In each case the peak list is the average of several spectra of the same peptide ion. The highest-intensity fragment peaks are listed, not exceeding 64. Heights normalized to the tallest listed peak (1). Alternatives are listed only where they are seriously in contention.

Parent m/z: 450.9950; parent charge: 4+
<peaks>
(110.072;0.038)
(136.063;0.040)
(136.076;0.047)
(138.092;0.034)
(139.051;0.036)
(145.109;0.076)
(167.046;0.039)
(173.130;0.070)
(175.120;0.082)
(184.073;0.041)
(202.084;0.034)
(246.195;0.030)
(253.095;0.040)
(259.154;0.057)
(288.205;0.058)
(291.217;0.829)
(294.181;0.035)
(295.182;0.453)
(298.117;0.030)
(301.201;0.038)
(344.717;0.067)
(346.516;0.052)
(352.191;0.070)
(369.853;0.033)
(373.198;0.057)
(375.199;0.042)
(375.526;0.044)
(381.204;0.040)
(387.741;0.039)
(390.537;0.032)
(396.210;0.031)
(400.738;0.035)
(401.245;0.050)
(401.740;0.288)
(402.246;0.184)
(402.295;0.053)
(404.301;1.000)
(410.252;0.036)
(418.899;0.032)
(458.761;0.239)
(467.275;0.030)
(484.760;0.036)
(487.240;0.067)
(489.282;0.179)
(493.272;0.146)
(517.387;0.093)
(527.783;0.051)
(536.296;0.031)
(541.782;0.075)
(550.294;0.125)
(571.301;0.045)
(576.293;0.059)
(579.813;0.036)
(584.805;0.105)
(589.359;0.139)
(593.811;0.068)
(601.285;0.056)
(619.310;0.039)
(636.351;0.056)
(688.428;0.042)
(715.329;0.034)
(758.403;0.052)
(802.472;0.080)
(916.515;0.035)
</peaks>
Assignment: [iTRAQ4plex]-K[iTRAQ4plex]GDVNNS[Phospho]NSIIK[iTRAQ4plex]
Match confidence: strong
PTMs: an iTRAQ 4-plex tag on the N-terminus, an iTRAQ 4-plex tag on K1, phosphorylation on S7 and an iTRAQ 4-plex tag on K12
Elemental formula: C65[13C]9H130N20[15N]3O26P
Theoretical neutral mass: 1799.9508 Da
Share of listed intensity explained: 63%
Bonds covered: 7 of 11
Peak annotations: y1 (291.217) | y2 (404.301) | y3 (517.387) | b3 (589.359) | b3 2+ (295.182) | b4 (688.428) | b4 2+ (344.717) | b5 (802.472) | b5 2+ (401.740) | b6 (916.515) | b6 2+ (458.761) | b7-H3PO4 2+ (493.272) | b8-H3PO4 2+ (550.294) | b9-H3PO4 2+ (593.811) | int(NS-H2O) (184.073) | int(NS) (202.084) | tag ion (145.109) | b5 2+ M+1 (402.246)

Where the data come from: The biological source of the sample is Plasmodium falciparum. How were the ions fragmented? By HCD.